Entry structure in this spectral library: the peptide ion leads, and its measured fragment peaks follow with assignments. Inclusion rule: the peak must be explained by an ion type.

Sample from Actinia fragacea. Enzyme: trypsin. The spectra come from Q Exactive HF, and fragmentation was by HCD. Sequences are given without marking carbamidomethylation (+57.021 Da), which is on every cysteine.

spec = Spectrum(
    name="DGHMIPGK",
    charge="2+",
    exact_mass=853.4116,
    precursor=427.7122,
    x=[110.071,129.102,130.086,147.112,186.123,204.133,301.186,310.113,341.688,441.152,545.310,554.237,708.304],
    int=[99,100,24,31,11,22,55,39,14,36,9,24,9],
    ion=["imm. H","y_1-H2O","y_1-NH3","y_1","y_2-H2O","y_2","y_3","b_3","y_6(2+)","b_4","y_5","b_5","b_7"]
)
Assignment confidence: 99%